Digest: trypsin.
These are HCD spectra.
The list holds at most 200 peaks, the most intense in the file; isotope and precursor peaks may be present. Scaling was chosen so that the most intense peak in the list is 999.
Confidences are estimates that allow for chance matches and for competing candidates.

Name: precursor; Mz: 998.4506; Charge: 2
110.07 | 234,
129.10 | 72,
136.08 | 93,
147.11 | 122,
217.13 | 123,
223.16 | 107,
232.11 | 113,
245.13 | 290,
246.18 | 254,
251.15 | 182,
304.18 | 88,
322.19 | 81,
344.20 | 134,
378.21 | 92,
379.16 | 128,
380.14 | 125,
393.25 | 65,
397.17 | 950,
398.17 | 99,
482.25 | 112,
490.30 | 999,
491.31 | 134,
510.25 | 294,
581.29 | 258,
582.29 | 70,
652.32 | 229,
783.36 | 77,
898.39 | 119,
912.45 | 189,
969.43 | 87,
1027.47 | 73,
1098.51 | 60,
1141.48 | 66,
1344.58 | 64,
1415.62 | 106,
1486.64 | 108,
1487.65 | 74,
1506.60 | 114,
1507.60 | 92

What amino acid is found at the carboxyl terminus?
Lysine, i.e. K.

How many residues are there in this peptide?
The peptide is 18 residues long.

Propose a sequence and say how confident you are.
C(+57.02)VHLAAMDAN(+0.98)GYSDPFVK 99%

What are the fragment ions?
imm(H) = 110.07, y1-H2O = 129.10, imm(Y) = 136.08, y1 = 147.11, int(PF-CO) = 217.13, int(HL-CO) = 223.16, a2 = 232.11, int(PF) = 245.13, y2 = 246.18, int(HL) = 251.15, int(HLA) = 322.19, int(PFV) = 344.20, b3-H2O = 379.16, y3 = 393.25, b3 = 397.17, b3 isotope = 398.17, a4 = 482.25, y4 = 490.30, y4 isotope = 491.31, b4 = 510.25, b5 = 581.29, b5 isotope = 582.29, b6 = 652.32, b7 = 783.36, b8 = 898.39, y8 = 912.45, b9 = 969.43, y9 = 1027.47, y10 = 1098.51, b11 = 1141.48, y12 = 1344.58, y13 = 1415.62, y14 = 1486.64, y14 isotope = 1487.65, b14 = 1506.60, b14 isotope = 1507.60

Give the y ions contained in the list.
y1, y2, y3, y4, y8, y9, y10, y12, y13 and y14.